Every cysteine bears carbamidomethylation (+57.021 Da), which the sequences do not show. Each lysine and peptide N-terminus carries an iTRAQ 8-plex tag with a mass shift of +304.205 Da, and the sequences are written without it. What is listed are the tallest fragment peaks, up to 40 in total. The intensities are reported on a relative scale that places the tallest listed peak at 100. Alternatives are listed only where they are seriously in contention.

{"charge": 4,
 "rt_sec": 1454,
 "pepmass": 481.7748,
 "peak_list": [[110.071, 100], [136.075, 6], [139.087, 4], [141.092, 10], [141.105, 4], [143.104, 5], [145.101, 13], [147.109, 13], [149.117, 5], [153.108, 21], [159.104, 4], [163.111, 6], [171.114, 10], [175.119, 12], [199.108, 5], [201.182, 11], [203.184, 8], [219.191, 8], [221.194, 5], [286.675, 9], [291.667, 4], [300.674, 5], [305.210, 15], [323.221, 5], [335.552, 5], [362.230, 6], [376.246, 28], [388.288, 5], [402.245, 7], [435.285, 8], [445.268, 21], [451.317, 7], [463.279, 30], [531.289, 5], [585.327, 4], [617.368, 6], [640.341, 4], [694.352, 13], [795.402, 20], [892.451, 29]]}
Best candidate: ASHKPTYENLR
Match confidence: very high, 99%
Modified residues: only the fixed ones
Precursor mass error: -4.5 ppm
Share of listed intensity explained: 65%
Backbone bonds with an ion: 9 of 10
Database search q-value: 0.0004
Marked peaks: H immonium 110.071; Y immonium 136.075; int PT-CO 171.114; y1 175.119; int PT 199.108; b3-H2O(2+) 291.667; b3(2+) 300.674; intact tag 305.210; b1 376.246; y3 402.245; a2 435.285; b2-H2O 445.268; b2 463.279; y4 531.289; y5 694.352; y6 795.402; y7 892.451

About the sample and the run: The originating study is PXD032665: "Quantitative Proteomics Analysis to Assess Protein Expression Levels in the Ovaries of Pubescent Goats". The sample is from Capra hircus. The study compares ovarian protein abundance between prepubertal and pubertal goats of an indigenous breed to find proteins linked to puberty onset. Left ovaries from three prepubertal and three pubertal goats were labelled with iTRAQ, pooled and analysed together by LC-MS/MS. Conditions of this sample: strain: Anhui white goat; material: ovary; itraq mix: prepubertal and pubertal ovaries. Peptides were produced with trypsin as the protease. Data were collected on Q Exactive HF.